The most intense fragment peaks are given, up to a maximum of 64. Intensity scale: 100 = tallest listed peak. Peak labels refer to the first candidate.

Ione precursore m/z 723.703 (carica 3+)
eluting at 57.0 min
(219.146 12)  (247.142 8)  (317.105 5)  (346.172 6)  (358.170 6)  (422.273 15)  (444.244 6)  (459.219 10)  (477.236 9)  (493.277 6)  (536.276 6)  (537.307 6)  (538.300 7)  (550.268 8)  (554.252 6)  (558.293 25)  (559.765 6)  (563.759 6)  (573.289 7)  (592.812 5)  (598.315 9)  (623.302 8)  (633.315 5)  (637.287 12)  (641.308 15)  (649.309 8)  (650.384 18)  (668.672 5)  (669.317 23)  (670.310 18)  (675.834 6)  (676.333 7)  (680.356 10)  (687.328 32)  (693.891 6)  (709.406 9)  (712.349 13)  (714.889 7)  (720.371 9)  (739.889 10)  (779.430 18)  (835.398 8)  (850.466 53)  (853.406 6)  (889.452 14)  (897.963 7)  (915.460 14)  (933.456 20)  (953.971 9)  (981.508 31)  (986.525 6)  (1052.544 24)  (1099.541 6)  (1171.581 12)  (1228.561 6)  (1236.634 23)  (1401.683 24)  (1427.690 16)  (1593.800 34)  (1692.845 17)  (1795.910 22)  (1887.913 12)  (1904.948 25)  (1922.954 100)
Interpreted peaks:
a2 219.146
b2 247.142
b3-H2O 358.170
y3 422.273
int. TVDK 444.244
b4-H2O 459.219
b4 477.236
y4 537.307
b10-H2O^2 550.268
b5-H2O 558.293
y5 650.384
y12^2 675.834
y12^2 13C 676.333
b13-NH3^2 687.328
y13^2 739.889
y6 779.430
y7 850.466
b8-H2O 915.460
b8 933.456
y8 981.508
y9 1052.544
b10-H2O 1099.541
b11-NH3 1171.581
y11 1236.634
y14 1593.800
y15 1692.845
y17-H2O 1904.948
y17 1922.954
Assignment: FVETVDKNPSAMAELDKFK, 99%
Mods: none; Intensity explained: 62%; Backbone bonds with an ion: 13 of 18; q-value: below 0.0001; Source protein: Multiple inositol polyphosphate phosphatase 1 (LOC115193758, A0A673ZKG2); Protein positions: 216-234; Neutral mass: 2168.087 Da

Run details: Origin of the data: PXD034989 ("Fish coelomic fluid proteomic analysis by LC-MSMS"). The protease here was trypsin. The instrument in this experiment was timsTOF Pro.